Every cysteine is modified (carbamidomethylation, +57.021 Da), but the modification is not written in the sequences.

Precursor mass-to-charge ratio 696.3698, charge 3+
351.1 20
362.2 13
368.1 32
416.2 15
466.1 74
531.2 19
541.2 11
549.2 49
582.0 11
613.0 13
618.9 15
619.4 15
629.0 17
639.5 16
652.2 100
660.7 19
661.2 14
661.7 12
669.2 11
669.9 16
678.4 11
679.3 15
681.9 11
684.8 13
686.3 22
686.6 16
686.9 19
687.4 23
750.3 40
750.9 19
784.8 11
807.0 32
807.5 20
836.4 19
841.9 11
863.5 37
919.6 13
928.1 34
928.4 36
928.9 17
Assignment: TMELLKDREQALQDQLR
Estimated confidence: firm
Other candidates: -
Elemental formula: C87H151N27O30S; Precursor error: +1.7 ppm; Explained intensity: 27%; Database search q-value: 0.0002; Observed mass: 2086.088 Da; Stretches of unproven order: T1-M2, R8-Q13, Q15-R17
Annotated peaks: 362.2 (b3); 416.2 (y3); 531.2 (y4); 629.0 (y10++); 686.3 (y11++); 750.3 (y12++); 807.0 (y13++); 836.4 (b14++); 863.5 (y14++); 928.4 (y15++)

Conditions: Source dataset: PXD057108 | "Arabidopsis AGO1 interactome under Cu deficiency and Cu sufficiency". The sample derives from Arabidopsis thaliana. The study searches for proteins interacting with ARGONAUTE 1 (AGO1) in Arabidopsis seedlings grown under copper deficiency or copper sufficiency. Twin-Strep-tagged AGO1 complexes from independent transgenic lines were affinity purified and identified by tandem MS, with a TST-GFP line as a control for nonspecific binding. Proteins were subjected to digestion with trypsin. Mass spectrometer: Orbitrap Fusion. Fragmentation method: CID. Fragment tolerance: 0.5 m/z.